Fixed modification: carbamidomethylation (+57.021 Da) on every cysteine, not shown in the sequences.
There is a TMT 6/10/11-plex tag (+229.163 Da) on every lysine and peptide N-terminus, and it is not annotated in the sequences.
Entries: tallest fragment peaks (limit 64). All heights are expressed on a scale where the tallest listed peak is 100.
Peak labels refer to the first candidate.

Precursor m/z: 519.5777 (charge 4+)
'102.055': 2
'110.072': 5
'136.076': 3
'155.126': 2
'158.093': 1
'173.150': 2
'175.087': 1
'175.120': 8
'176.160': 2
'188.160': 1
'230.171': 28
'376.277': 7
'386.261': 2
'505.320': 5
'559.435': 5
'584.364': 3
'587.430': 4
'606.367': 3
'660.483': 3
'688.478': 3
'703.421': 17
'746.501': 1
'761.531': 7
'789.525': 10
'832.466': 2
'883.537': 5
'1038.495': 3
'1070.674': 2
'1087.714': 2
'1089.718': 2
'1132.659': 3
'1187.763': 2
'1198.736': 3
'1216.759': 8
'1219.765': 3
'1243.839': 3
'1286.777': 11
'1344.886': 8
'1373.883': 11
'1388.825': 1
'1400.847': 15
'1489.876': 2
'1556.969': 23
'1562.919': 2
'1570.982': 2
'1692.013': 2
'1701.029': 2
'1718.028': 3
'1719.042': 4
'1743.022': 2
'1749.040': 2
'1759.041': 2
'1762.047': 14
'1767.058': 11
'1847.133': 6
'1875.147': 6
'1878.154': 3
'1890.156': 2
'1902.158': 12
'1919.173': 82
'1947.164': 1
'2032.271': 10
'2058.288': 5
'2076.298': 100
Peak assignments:
| m/z | ion |
|---|---|
| 230.171 | cleaved tag |
| 703.421 | y4 |
| 1286.777 | y7 |
| 789.525 | b3 |
| 376.277 | y1 |
| 761.531 | a3 |
| 505.320 | y2 |
| 559.435 | a1 |
| 587.430 | b1 |
| 688.478 | b2 |
| 660.483 | a2 |
| 606.367 | y3 |
| 1243.839 | b5 |
| 386.261 | b3-H2O^2+ |
| 832.466 | y5 |
| 102.055 | immonium E |
| 1570.982 | b8 |
Ranked matches:
1. KTTPKEPTEK (confident)
Formula: C82[13C]16H167N17[15N]4O26; Monoisotopic mass: 2074.2809 Da; Precursor mass error: +0.4 ppm; Matched intensity: 23%; Cleavages seen: 8 of 9; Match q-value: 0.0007; Organism: Homo sapiens; Stretches of unproven order: P4-K5

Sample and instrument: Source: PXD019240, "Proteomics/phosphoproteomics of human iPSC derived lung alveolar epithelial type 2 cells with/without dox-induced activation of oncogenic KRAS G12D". Organism(s): Homo sapiens. The sample: strain: iPSC line with NKX2-1 GFP and SFTPC tdTomato reporters; material: iPSC-derived alveolar epithelial type 2 cells; genotype: doxycycline-inducible KRAS G12D in AAVS1; extract: whole proteome; tmt mix: doxycycline vs vehicle. Enzyme: trypsin. Mass spectrometer used: Q Exactive HF-X. Fragment peaks have been charge-reduced to 1+ wherever their charge could be determined.